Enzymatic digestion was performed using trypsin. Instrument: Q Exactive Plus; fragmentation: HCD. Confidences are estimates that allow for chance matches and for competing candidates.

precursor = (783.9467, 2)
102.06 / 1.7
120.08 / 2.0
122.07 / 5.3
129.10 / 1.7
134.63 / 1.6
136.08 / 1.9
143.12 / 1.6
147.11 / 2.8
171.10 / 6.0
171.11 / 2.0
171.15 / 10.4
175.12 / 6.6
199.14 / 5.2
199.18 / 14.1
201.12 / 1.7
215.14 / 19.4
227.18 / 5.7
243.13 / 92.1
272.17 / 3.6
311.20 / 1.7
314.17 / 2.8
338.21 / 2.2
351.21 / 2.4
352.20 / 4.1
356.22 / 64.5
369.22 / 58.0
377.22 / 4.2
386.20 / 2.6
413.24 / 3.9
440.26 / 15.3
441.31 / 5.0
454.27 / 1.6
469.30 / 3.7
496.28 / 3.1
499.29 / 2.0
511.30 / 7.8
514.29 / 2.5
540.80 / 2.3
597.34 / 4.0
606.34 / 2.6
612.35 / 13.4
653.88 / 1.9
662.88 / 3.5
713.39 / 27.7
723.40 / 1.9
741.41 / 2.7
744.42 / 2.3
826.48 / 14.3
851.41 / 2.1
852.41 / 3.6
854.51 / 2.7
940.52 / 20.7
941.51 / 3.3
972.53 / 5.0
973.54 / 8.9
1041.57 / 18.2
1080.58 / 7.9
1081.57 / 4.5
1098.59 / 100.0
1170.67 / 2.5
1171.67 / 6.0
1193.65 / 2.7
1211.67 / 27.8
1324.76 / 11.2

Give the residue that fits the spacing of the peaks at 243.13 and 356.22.
The spacing of 113.09 matches leucine or isoleucine (L/I), whose residue mass is 113.08.

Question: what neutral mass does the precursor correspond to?
With 1.00728 as the proton mass, (m/z − 1.00728) × 2 = 1565.879 Da.

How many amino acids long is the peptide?
It contains 15 residues.

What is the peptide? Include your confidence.
IELIGTNLTTAAPPR
Assignment confidence: 0.99

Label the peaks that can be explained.
102.06 = E immonium, 143.12 = internal IG-CO, 171.11 = internal IG, 175.12 = y1, 199.18 = internal LI-CO, 215.14 = a2, 227.18 = internal LI, 243.13 = b2, 272.17 = y2, 338.21 = b3-H2O, 351.21 = y3-H2O, 352.20 = y3-NH3, 356.22 = b3, 369.22 = y3, 386.20 = internal IGTN, 413.24 = internal ELIG, 440.26 = y4, 441.31 = a4, 469.30 = b4, 511.30 = y5, 540.80 = y11-H2O²⁺, 597.34 = y12-H2O²⁺, 606.34 = y12²⁺, 612.35 = y6, 653.88 = y13-H2O²⁺, 662.88 = y13²⁺, 713.39 = y7, 723.40 = b7-H2O, 741.41 = b7, 826.48 = y8, 940.52 = y9, 1041.57 = y10, 1080.58 = y11-H2O, 1081.57 = y11-NH3, 1098.59 = y11, 1193.65 = y12-H2O, 1211.67 = y12, 1324.76 = y13

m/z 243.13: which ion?
m/z 243.13 is assigned as b2, that is, the first 2 residues (IE), charge 1+.

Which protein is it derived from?
Chromatin target of PRMT1 protein C-terminal domain-containing protein (AXG93_3384s1950, A0A176WET4), residues 96 to 110.